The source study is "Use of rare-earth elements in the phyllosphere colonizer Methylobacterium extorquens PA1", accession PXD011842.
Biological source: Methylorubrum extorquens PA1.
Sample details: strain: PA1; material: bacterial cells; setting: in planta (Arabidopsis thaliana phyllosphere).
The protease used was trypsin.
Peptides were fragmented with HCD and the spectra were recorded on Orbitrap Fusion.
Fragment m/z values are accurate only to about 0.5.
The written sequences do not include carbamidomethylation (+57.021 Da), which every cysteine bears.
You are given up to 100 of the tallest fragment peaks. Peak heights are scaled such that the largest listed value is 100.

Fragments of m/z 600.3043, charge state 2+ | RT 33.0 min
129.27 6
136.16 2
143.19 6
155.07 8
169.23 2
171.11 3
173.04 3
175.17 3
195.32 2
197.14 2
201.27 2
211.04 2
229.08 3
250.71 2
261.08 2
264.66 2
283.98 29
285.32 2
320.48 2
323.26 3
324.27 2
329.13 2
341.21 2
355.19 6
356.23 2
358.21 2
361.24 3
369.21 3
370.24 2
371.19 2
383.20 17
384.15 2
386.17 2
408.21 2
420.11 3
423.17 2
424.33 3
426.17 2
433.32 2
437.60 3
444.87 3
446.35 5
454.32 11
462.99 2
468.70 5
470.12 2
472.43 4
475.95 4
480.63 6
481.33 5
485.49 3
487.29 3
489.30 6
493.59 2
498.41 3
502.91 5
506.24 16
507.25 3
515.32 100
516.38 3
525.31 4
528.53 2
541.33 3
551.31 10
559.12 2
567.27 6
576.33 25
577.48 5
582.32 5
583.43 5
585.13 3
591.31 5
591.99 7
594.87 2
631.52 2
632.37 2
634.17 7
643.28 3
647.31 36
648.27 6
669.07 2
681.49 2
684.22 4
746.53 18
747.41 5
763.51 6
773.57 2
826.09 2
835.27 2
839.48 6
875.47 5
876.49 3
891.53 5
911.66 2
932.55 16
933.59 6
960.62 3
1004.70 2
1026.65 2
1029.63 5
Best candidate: GLPGEVASGAGER
Confidence: near certain, 99%
Other candidates: n/a
Molecular formula: C49H82N16O19
Precursor error: -0.1 ppm
Explained intensity: 49%
Bond coverage: 9 of 12
Measured neutral mass: 1198.594 Da
Peak labels: 175.17 y1 +R; 361.24 y3 +GE; 489.30 y5 +GA; 576.33 y6 +S; 647.31 y7 +A; 746.53 y8 +V; 875.47 y9 +E; 932.55 y10 +G; 1029.63 y11 +P; 515.32 y11 2+; 171.11 b2 +GL; 454.32 b5 +PGE; 839.48 b10; 506.24 y11-H2O 2+; 143.19 a2; 577.48 y6 M+1; 648.27 y7 M+1; 747.41 y8 M+1; 876.49 y9 M+1; 933.59 y10 M+1